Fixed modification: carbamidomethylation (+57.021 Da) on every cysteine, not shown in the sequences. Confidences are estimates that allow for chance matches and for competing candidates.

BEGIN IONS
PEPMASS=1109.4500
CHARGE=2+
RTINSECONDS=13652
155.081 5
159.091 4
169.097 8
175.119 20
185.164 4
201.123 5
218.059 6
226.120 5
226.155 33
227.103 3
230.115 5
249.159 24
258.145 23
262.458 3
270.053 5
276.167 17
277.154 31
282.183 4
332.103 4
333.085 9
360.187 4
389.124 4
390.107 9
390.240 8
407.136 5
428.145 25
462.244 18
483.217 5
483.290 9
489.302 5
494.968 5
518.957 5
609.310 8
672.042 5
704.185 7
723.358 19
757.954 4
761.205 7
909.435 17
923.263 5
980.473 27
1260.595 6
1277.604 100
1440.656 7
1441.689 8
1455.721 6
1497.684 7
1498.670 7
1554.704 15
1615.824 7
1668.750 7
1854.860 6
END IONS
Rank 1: CGDGCNGGYPAEAWNFWTR
How sure: 99%
Mods: only the fixed ones | Elemental formula: C96H128N28O30S2 | Monoisotopic mass: 2216.8793 Da | Protein match: Cathepsin B (CTSB, P07858) | Location: 146-164 | Measured neutral mass: 2216.885 Da
Fragment annotation: 159.091 imm(W) | 169.097 int PA | 175.119 y1 | 218.059 b2 | 276.167 y2 | 332.103 int GCN | 333.085 b3 | 389.124 int GCNG | 390.107 b4 | 462.244 y3 | 609.310 y4 | 723.358 y5 | 761.205 b8-17 | 909.435 y6 | 980.473 y7 | 1277.604 y10 | 1440.656 y11 | 1497.684 y12 | 1554.704 y13 | 1668.750 y14

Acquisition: The sample derives from Homo sapiens. Sample conditions: material: eutopic endometrial stromal cells; method: SILAC spike-in standard, Q Exactive LC-MS/MS. Ions fragmented via HCD.